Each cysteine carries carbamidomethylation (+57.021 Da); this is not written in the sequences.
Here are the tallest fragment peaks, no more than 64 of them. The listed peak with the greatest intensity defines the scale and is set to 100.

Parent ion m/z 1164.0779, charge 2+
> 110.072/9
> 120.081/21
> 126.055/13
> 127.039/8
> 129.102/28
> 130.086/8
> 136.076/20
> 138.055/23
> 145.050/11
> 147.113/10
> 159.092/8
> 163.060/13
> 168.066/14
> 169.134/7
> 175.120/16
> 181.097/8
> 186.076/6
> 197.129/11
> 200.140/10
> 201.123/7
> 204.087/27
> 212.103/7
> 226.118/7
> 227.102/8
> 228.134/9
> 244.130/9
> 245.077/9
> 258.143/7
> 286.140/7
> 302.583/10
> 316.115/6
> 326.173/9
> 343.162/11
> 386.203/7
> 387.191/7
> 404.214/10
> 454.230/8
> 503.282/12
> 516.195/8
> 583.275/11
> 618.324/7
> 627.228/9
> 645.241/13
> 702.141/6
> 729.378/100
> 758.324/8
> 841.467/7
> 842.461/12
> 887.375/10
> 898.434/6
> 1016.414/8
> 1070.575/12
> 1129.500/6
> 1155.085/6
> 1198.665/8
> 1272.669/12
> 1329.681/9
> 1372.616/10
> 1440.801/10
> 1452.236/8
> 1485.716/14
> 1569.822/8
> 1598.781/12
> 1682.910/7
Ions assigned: 147.11 -> y(1) +K | 404.21 -> y(3) +QE | 503.28 -> y(4) +V | 729.38 -> y(6) +PE | 842.46 -> y(7) +I | 1070.58 -> y(9) +DL | 1198.67 -> y(10) +K | 1440.80 -> y(12) +EL | 1569.82 -> y(13) +E | 1682.91 -> y(14) +I | 316.12 -> b(3) +EAD | 516.20 -> b(5) +AE | 645.24 -> b(6) +E | 758.32 -> b(7) +I | 887.38 -> b(8) +E | 1016.41 -> b(9) +E | 1129.50 -> b(10) +L | 1372.62 -> b(12) +KD | 1485.72 -> b(13) +L | 1598.78 -> b(14) +I | 129.10 -> y(1)-H2O | 130.09 -> y(1)-NH3 | 258.14 -> y(2)-H2O | 386.20 -> y(3)-H2O | 387.19 -> y(3)-NH3 | 627.23 -> b(6)-H2O | 1155.09 -> prec-H2O++ | 200.14 -> VQ-CO internal | 227.10 -> PE internal | 228.13 -> VQ internal | 244.13 -> KD internal | 326.17 -> PEV internal | 454.23 -> PEVQ internal | 583.28 -> PEVQE internal
Ranking:
1) EADAEEIEELKDLIPEVQEK | 98%
Elemental formula: C100H163N23O40
Error: -0.7 ppm
Bonds covered: 14 of 19
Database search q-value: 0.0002
Stretches of unproven order: E1-D3, A4-E5, P15-E16, Q18-E19

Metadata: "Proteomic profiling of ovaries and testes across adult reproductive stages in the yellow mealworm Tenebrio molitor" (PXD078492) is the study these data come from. Sample source (organism): Tenebrio molitor. Sample details: material: ovary; time: 1 days post-eclosion. Proteins were subjected to digestion with trypsin. Acquisition: HCD on Q Exactive HF.